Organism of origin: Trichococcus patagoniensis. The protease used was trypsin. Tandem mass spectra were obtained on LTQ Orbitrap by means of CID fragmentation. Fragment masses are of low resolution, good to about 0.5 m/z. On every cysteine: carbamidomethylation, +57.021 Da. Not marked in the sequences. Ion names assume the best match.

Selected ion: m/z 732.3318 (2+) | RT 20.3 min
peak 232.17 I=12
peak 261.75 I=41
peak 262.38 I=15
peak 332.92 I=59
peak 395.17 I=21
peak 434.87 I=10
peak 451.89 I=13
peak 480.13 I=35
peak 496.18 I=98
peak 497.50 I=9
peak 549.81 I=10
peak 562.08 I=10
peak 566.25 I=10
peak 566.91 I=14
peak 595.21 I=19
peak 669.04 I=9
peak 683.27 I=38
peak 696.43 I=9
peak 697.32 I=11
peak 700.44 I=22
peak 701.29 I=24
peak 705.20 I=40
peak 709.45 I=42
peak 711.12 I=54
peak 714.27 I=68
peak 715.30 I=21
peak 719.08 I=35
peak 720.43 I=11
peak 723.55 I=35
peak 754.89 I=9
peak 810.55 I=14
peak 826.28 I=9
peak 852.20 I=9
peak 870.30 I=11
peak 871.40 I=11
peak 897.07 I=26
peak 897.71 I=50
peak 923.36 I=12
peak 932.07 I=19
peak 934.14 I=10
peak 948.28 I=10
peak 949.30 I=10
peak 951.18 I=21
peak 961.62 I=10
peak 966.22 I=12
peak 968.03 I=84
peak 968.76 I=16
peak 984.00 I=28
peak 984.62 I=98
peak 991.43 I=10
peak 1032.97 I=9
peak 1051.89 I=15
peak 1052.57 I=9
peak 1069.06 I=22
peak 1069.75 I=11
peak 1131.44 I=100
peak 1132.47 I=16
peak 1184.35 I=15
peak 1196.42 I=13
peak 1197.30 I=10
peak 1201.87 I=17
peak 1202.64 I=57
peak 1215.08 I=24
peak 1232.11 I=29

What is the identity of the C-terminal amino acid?
Arginine (R).

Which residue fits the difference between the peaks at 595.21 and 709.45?
Measured gap 114.24 versus residue mass 114.04: a match to asparagine (N).

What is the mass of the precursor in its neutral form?
Result 1462.649 Da; calc: (m/z − 1.00728) × 2.

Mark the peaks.
y2 = 232.17, y3 = 395.17, y4 = 496.18, y5 = 595.21, y6 = 709.45, y8 = 897.07, y9 = 984.62, y10 = 1131.44, y10++ = 566.25, y11 = 1202.64, b2 = 261.75, b3 = 332.92, b4 = 480.13, b5 = 566.91, b9 = 968.03, y9-H2O = 966.22, y11-H2O = 1184.35, b8-NH3 = 852.20, b9-NH3 = 951.18, precursor-H2O++ = 723.55, y10 isotope = 1132.47

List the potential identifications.
1) NM(+15.99)AFSSTNVTYGR: 99%

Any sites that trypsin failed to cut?
None present.

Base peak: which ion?
Peak m/z 1131.44 -> y10: the last 10 residues (FSSTNVTYGR), charge 1+.

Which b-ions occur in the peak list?
b2, b3, b4, b5 and b9.